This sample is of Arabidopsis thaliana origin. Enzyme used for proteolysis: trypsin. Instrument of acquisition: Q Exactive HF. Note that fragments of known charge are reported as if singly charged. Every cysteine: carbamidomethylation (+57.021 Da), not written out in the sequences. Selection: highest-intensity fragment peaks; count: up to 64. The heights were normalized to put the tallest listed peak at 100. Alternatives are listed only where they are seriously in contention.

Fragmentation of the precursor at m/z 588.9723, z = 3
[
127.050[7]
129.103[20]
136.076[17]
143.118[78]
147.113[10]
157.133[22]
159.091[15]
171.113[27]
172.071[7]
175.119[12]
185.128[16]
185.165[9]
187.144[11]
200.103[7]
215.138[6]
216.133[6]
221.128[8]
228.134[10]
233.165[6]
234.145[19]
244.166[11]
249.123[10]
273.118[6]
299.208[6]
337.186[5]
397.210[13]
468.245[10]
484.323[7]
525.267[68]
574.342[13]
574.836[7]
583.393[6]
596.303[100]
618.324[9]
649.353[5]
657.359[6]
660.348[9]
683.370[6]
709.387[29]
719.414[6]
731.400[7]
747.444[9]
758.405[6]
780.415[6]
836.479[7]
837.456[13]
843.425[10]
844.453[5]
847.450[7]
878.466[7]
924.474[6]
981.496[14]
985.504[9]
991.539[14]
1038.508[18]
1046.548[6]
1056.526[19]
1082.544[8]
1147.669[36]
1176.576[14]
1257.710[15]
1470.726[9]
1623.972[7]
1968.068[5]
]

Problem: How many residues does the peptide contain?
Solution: 19 amino acid residues.

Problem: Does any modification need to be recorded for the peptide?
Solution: No, none.

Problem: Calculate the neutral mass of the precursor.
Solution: The expression (m/z − 1.00728) × 3 evaluates to 1763.895 Da.

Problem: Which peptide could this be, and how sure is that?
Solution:
1) GIGVENLTGSGAIAGAYSK (99%)

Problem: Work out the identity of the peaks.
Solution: 129.103 [y1-H2O+]; 136.076 [imm. Y]; 143.118 [a2+]; 147.113 [y1+]; 157.133 [internal-AI-CO]; 171.113 [b2+]; 185.128 [internal-AI]; 187.144 [internal-LT-CO]; 200.103 [internal-AGA]; 215.138 [internal-LT]; 216.133 [y2-H2O+]; 228.134 [b3+]; 234.145 [y2+]; 273.118 [internal-GSGA]; 397.210 [y3+]; 468.245 [y4+]; 525.267 [y5+]; 596.303 [y6+]; 683.370 [b7+]; 709.387 [y7+]; 780.415 [y8+]; 837.456 [y9+]; 924.474 [y10+]; 981.496 [y11+]; 985.504 [b11+]; 1038.508 [b12-H2O+]; 1056.526 [b12+]; 1082.544 [y12+]

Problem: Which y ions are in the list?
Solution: y1, y2, y3, y4, y5, y6, y7, y8, y9, y10, y11 and y12.

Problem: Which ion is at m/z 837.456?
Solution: m/z: 837.456 | Ion: y9+ | Description: the last 9 residues (GAIAGAYSK), charge 1+

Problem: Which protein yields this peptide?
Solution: Acetyl-CoA carboxylase 1 (ACC1, Q38970), residues 1708 to 1726 (not unique: other genes encoding it, 3).